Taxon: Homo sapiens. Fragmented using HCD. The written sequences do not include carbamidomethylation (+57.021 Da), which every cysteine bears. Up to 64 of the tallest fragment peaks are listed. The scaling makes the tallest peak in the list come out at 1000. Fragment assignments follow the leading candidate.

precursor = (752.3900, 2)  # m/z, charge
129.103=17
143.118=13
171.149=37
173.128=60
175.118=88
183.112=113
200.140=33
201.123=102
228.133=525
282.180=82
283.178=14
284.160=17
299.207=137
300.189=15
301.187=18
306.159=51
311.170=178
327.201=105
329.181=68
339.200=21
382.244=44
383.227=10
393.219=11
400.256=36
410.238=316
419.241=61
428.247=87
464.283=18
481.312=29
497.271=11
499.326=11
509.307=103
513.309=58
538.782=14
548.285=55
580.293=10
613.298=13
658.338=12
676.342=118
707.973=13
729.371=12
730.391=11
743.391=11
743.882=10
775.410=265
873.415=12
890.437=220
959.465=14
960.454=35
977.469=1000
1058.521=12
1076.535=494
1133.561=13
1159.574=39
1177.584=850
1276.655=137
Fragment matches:
mz,ion
977.47,y8
1177.58,y10
228.13,b3
1076.54,y9
410.24,b5-H2O
775.41,y6
890.44,y7
299.21,a4
1276.66,y11
676.34,y5
183.11,internal VT-H2O
327.20,b4
509.31,b6-H2O
201.12,internal VT
175.12,y1
428.25,b5
282.18,internal VVT-H2O
419.24,y3
173.13,internal VT-CO
548.29,y4
306.16,y2
1159.57,y10-H2O
400.26,a5
200.14,a3
300.19,internal VVT
959.47,y8-H2O
729.37,b8
873.42,y7-NH3
658.34,y5-H2O
1058.52,y9-H2O
743.39,parent-H2O 2+
743.88,parent-NH3 2+
580.29,y10-H2O 2+
Best candidate: AGVVTVSDVQELMR [confident]
Modifications: none | Monoisotopic mass: 1502.7763 Da | Mass error: -7.2 ppm | Matched intensity: 89% | Cleavages seen: 11 of 13 | Neutral mass: 1502.765 Da